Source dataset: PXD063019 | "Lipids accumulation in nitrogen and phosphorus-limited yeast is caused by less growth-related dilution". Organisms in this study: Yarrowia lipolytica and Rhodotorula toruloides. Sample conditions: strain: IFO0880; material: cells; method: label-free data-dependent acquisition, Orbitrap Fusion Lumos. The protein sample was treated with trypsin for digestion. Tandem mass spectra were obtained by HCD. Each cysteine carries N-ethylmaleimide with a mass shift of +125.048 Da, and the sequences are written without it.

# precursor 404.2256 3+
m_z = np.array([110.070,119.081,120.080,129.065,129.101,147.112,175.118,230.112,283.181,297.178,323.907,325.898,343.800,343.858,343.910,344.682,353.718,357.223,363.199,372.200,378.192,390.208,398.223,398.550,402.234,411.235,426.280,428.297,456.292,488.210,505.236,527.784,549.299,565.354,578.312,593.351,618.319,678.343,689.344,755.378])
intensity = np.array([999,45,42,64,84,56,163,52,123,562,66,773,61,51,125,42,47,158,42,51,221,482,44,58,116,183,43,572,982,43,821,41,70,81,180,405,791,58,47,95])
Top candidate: RLSVHLDSQR
Confidence in the match: almost certain, 99%
Molecular formula: C50H87N19O16
Error: -2.3 ppm
Share of listed intensity explained: 76%
Backbone bonds with an ion: 7 of 9
Residues the ladder does not order: L2-S3, S8-Q9
Interpreted peaks: Imm-H (110.070), b4 (456.292), y4 (505.236), y5 (618.319), a4 (428.297), b5²⁺ (297.178), y3 (390.208), b5 (593.351), y6²⁺ (378.192), b7²⁺ (411.235), y1 (175.118), b3 (357.223), y6 (755.378), a5 (565.354), precursor-NH3³⁺ (398.550), y3-H2O (372.200), b6²⁺ (353.718), precursor-H2O³⁺ (398.223), y4-NH3 (488.210), y9²⁺ (527.784)